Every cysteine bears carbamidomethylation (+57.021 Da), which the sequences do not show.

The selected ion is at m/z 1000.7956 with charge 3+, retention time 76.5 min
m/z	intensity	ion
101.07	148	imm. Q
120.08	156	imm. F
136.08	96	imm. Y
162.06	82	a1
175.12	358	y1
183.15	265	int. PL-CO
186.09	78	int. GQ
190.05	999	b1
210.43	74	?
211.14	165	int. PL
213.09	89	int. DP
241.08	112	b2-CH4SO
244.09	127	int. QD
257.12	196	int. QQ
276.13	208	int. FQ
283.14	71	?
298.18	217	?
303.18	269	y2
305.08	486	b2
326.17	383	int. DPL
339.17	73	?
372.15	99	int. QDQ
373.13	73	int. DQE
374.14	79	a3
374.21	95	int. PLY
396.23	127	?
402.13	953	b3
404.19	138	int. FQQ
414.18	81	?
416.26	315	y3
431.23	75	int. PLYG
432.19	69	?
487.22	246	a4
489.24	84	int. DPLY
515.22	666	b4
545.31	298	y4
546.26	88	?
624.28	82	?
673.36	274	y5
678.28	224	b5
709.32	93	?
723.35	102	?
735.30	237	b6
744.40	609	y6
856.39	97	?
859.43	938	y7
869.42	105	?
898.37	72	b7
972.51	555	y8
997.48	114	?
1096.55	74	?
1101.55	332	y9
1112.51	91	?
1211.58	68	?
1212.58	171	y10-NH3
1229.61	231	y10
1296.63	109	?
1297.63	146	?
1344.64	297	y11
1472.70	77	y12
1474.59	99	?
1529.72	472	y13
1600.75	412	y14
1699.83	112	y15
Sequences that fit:
* [Acetyl]-M[Oxidation]DPLYGYFQQVAGQDQEIDAQELQR (0.99)
Theoretical neutral mass: 2999.3607 Da; Share of listed intensity explained: 86%; Backbone bonds with an ion: 22 of 24; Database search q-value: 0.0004

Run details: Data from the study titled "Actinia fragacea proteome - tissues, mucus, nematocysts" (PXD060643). Material from Actinia fragacea was analysed. The sample: extract: SDT buffer protein extract, trypsin digest. The proteins underwent trypsin digestion. The instrument was Q Exactive HF, and the fragmentation method was HCD.